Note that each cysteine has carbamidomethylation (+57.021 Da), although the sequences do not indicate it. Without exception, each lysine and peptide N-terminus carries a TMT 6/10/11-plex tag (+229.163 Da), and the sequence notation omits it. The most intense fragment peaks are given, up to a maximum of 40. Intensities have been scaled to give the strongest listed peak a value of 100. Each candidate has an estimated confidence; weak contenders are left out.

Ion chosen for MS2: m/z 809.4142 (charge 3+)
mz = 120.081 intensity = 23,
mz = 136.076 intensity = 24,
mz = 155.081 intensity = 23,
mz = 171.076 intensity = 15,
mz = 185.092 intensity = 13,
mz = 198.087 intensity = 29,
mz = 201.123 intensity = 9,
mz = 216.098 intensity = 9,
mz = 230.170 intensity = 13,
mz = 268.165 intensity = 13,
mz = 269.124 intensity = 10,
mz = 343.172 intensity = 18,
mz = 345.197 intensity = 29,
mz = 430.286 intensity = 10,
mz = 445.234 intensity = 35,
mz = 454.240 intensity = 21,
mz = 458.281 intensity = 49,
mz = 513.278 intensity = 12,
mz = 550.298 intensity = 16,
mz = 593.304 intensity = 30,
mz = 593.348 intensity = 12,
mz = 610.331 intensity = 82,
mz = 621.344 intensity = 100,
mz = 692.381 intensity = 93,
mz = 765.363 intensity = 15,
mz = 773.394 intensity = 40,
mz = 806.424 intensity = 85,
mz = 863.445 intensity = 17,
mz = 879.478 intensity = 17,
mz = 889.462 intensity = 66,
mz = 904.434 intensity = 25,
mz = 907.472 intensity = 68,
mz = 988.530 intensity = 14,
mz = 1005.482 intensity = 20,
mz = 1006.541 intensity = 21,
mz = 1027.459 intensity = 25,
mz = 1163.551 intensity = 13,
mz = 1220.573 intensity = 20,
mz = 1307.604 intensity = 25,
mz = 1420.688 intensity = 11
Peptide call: DLYANTVLSGGTTMYPGIAD(-18.01)R
Match confidence: strong
Other candidates: none close
Calculated monoisotopic mass: 2425.2151 Da | Precursor error: +2.4 ppm | Matched intensity: 84% | Cleavages seen: 16 of 20 | Observed mass: 2425.221 Da
Labelled peaks:
  621.34 b_3
  692.38 b_4
  806.42 b_5
  610.33 y_6
  907.47 b_6
  889.46 b_6-H2O
  458.28 b_2
  773.39 y_7
  593.30 y_6-NH3
  345.20 b_1
  198.09 internal NT-H2O
  904.43 y_8
  1307.60 y_13
  136.08 imm(Y)
  155.08 internal PG
  1006.54 b_7
  1220.57 y_12
  1005.48 y_9
  343.17 y_3
  879.48 a_6
  988.53 b_7-H2O
  1163.55 y_11
  268.17 internal PGI
  230.17 tag ion
  513.28 y_5
  593.35 a_3
  1420.69 y_14
  430.29 a_2
  201.12 internal TV
  216.10 internal NT

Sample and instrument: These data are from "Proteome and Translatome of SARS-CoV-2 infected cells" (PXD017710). Sample: Homo sapiens. Conditions of this sample: run type: fraction series; material: cells; fraction: 4. Proteolytic enzyme: trypsin. The instrument in this experiment was Q Exactive HF; ions were fragmented by HCD.